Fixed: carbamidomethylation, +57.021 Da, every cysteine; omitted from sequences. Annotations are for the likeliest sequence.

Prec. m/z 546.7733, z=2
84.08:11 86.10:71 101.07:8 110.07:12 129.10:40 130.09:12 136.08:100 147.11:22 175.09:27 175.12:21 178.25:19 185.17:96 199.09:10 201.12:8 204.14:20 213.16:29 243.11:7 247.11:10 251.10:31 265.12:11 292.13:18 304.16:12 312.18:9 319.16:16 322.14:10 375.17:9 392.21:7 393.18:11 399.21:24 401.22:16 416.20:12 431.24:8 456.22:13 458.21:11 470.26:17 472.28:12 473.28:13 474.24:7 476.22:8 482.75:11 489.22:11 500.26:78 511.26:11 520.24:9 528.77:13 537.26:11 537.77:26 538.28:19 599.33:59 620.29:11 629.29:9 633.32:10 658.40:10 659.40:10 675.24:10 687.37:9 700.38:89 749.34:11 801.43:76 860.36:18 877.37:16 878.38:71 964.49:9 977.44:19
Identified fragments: 175.12: y1; 312.18: y2; 399.21: y3; 500.26: y4; 599.33: y5; 700.38: y6; 801.43: y7; 401.22: y7++; 964.49: y8; 482.75: y8++; 511.26: y9++; 292.13: b3; 393.18: b4; 392.21: y7-H2O++; 375.17: b4-H2O; 476.22: b5-H2O; 101.07: a2; 537.77: p-H2O++; 201.12: internal-TV; 247.11: internal-YT-H2O; 265.12: internal-YT; 322.14: internal-GYT; 110.07: Imm-H; 136.08: Imm-Y
Top hit: AGYTTVTSHR
Confidence: 99%
Modifications: none
Formula: C46H73N15O16
Share of listed intensity explained: 45%
Bond coverage: 9 of 9
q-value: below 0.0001
From protein: Enolase (eno, A0A2A6EF08)
Position in protein: 369-378
Species: Prevotella intermedia
Order not shown by the fragments: none

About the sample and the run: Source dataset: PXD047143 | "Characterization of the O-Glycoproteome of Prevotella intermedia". Taxon: Prevotella intermedia ATCC 25611 = DSM 20706. Sample conditions: strain: ATCC 25611. The peptides come from proteins digested with trypsin. Instrument used: Orbitrap Fusion Lumos.